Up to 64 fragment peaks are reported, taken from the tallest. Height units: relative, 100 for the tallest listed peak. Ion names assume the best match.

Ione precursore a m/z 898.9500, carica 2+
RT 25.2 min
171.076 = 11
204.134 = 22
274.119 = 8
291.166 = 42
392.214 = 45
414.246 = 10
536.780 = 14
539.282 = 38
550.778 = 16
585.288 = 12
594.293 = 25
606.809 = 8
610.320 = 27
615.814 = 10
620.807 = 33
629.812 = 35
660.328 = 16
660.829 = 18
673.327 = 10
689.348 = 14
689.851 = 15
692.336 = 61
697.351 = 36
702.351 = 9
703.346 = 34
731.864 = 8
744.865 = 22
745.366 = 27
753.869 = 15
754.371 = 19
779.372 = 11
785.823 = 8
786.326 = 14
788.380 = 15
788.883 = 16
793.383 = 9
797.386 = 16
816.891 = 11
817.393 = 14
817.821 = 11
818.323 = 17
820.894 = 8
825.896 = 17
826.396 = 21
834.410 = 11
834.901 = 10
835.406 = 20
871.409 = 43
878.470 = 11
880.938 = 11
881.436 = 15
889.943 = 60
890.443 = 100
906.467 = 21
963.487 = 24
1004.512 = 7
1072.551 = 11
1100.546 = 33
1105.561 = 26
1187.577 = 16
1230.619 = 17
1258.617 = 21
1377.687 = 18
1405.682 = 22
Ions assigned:
* 204.13 = y2
* 291.17 = y3
* 392.21 = y4
* 539.28 = y5
* 610.32 = y6
* 697.35 = y7
* 834.41 = y8
* 1004.51 = y10
* 1105.56 = y11
* 820.89 = y15++
* 414.25 = b3
* 692.34 = b5
* 793.38 = b6
* 906.47 = b7
* 963.49 = b8
* 1100.55 = b9
* 550.78 = b9++
* 1187.58 = b10
* 594.29 = b10++
* 1258.62 = b11
* 629.81 = b11++
* 1405.68 = b12
* 703.35 = b12++
* 753.87 = b13++
* 797.39 = b14++
* 825.90 = b15++
* 585.29 = b10-H2O++
* 620.81 = b11-H2O++
* 744.87 = b13-H2O++
* 788.38 = b14-H2O++
* 816.89 = b15-H2O++
* 878.47 = a7
* 1072.55 = a9
* 1230.62 = a11
* 1377.69 = a12
* 889.94 = precursor-H2O++
* 890.44 = precursor-NH3++
* 745.37 = b13-H2O++ isotope
* 754.37 = b13++ isotope
* 788.88 = b14-H2O++ isotope
* 817.39 = b15-H2O++ isotope
* 826.40 = b15++ isotope
Best match: RKEYDTLGHSAFTSGK (0.99)
Mods: none
Calculated monoisotopic mass: 1795.8853 Da
Bond coverage: 13 of 15
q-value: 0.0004
Source protein: DnaJ homolog subfamily B member 9 (DNAJB9, Q9UBS3)
Residues: 83-98
Organism: Homo sapiens
Residues whose order the peaks leave open: K2-E3, Y4-D5

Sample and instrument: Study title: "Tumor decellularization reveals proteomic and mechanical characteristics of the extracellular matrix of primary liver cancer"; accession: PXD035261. Sample source (organism): Homo sapiens. Digestion protease: trypsin. MS2 spectra: HCD, acquired on Orbitrap Fusion Lumos.